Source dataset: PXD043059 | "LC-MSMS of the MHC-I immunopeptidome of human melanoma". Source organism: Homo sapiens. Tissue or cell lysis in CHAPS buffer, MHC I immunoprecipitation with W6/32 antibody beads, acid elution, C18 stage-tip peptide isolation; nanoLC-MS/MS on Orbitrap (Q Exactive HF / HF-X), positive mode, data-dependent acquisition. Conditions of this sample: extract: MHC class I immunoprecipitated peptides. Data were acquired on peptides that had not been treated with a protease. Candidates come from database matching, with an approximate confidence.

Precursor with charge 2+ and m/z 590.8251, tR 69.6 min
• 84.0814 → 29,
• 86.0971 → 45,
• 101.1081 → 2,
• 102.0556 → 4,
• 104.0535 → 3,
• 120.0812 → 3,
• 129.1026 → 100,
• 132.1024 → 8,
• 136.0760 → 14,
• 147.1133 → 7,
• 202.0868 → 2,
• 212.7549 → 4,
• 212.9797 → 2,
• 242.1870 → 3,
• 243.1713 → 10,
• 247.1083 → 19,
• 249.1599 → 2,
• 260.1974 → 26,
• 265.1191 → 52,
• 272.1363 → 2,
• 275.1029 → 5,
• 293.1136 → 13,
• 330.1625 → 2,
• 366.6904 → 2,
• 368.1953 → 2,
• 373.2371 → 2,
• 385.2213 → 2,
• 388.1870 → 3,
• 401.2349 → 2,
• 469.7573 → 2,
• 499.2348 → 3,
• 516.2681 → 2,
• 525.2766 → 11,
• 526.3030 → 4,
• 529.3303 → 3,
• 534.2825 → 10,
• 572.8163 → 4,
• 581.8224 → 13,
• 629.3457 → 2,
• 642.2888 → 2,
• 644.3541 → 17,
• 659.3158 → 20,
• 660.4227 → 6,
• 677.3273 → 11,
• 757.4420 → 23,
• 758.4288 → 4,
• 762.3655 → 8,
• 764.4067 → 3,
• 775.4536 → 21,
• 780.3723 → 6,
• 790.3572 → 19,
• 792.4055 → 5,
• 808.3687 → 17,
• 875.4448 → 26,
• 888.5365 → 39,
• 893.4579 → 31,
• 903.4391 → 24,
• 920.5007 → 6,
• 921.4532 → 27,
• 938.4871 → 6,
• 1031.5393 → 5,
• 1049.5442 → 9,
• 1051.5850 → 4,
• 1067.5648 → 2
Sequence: EYIDRMIKI 0.75 / EYIDRMLKI 0.20
I/L variants: identical fragment masses.
Marked peaks, taking the likeliest candidate: imm. K-NH3 at 84.0814 | imm. L/I at 86.0971 | imm. K at 101.1081 | a1 at 102.0556 | imm. M at 104.0535 | y1 at 132.1024 | imm. Y at 136.0760 | y2-H2O at 242.1870 | y2-NH3 at 243.1713 | y2 at 260.1974 | a2 at 265.1191 | int DR at 272.1363 | b2-H2O at 275.1029 | b2 at 293.1136 | b5-H2O 2+ at 330.1625 | int IDR at 385.2213 | b3-H2O at 388.1870 | int RMI at 401.2349 | b8-H2O 2+ at 516.2681 | b8 2+ at 525.2766 | y8 2+ at 526.3030 | int RMIK at 529.3303 | parent-H2O 2+ at 581.8224 | b5-H2O at 659.3158 | y5 at 660.4227 | b5 at 677.3273 | y6-H2O at 757.4420 | y6-NH3 at 758.4288 | y6 at 775.4536 | a6 at 780.3723 | b6-H2O at 790.3572 | b6 at 808.3687 | y7 at 888.5365 | a7 at 893.4579 | b7-H2O at 903.4391 | b7 at 921.4532 | b8-H2O at 1031.5393 | b8 at 1049.5442